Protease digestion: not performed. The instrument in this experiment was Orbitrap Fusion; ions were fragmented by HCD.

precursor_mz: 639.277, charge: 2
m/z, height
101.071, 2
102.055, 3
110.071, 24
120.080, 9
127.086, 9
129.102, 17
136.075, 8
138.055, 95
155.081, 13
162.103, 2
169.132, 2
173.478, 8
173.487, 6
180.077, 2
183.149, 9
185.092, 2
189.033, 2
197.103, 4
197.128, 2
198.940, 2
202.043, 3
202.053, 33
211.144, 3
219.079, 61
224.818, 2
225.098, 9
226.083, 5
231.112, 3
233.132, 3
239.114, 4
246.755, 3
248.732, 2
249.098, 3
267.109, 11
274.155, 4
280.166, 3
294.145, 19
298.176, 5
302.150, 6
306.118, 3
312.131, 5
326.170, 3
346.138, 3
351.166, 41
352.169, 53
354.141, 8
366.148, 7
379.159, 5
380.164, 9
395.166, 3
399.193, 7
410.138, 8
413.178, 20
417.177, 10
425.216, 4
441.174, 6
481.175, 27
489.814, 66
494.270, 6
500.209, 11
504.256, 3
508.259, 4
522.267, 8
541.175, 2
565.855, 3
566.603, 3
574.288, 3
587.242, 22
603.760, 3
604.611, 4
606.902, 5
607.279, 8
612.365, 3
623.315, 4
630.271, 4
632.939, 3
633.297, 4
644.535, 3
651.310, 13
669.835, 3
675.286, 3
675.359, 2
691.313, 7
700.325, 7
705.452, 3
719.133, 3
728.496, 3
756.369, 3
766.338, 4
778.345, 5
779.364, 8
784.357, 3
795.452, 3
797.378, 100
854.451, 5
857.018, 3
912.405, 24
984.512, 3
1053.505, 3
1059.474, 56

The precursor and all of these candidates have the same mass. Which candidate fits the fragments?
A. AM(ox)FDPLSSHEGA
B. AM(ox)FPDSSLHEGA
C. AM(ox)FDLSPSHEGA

Chosen: A (AM(ox)FDPLSSHEGA). b and y ions that find a matching peak: 14 for A, 7 for B and 11 for C.

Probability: 99%
Ions assigned:
797.378,y8
219.079,b2
1059.474,y10
481.175,b4
110.071,immonium H
912.405,y9
587.242,y6
413.178,y4
651.310,internal PLSSHE
155.081,b2-CH4SO
500.209,y5
417.177,b4-CH4SO
120.080,immonium F
607.279,p-CH4SO²⁺
522.267,internal PLSSH
410.138,internal M(ox)FD
354.141,internal SHE
779.364,y8-H2O
700.325,y7
366.148,b3
399.193,y8²⁺
691.313,b6
441.174,internal SSHE
302.150,b3-CH4SO
298.176,internal PLS
312.131,internal SSH
778.345,b7
630.271,p-H2O²⁺
425.216,internal LSSH
395.166,y4-H2O
603.760,y11²⁺
280.166,internal PLS-H2O
326.170,internal DPL
102.055,immonium E